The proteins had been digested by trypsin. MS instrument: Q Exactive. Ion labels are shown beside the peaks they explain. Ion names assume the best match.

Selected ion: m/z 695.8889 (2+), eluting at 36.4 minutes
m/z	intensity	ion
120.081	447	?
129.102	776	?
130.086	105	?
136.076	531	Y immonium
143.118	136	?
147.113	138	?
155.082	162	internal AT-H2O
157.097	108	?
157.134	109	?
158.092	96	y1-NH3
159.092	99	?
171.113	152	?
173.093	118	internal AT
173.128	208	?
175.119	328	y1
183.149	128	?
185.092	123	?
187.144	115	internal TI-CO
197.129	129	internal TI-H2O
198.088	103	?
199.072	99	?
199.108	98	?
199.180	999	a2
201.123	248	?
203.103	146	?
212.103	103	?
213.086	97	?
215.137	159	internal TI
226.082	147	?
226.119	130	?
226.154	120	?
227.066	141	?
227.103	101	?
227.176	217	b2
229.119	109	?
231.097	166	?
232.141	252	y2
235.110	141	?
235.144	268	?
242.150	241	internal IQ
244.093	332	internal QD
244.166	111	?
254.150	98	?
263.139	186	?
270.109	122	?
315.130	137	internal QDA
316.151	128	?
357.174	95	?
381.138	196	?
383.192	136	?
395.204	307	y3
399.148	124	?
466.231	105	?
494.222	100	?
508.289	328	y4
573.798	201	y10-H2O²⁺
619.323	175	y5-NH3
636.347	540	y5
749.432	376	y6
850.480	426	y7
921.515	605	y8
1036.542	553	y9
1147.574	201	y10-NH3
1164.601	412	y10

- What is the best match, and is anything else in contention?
  LIQDATIQLYGR (very high)